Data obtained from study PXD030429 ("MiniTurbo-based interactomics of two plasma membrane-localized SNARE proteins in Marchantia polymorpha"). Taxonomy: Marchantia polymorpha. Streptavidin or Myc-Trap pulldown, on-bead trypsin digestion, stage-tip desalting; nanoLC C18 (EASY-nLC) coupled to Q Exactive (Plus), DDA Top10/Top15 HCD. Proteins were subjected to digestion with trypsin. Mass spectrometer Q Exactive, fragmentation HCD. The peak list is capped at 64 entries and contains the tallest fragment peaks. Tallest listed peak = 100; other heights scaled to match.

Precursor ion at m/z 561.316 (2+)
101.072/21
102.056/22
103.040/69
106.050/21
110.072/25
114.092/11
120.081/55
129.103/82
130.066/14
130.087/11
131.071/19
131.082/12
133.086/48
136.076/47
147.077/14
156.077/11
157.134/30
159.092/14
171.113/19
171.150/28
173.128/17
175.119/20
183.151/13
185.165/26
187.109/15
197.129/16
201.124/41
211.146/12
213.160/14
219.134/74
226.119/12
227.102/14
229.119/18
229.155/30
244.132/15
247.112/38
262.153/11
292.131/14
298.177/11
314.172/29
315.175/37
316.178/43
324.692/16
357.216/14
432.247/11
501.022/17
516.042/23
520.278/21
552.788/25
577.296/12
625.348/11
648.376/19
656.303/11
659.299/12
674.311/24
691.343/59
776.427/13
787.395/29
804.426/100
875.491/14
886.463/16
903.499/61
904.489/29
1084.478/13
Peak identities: y1 +S at 106.050; y2 +L at 219.134; b2 +KD at 244.132; b3 +L at 357.216; b4 +Y at 520.278; b5 +G at 577.296; b6 +N at 691.343; b7 +I at 804.426; b8 +V at 903.499; y2-H2O at 201.124; b2-H2O at 226.119; b2-NH3 at 227.102; b6-NH3 at 674.311; b7-NH3 at 787.395; b8-NH3 at 886.463; Imm-Y at 136.076
Rank 1: KDLYGNIVLS
Estimated confidence: firm, 99%
Formula: C51H84N12O16 | Explained intensity: 34% | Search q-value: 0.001 | Termini: one end was not made by the enzyme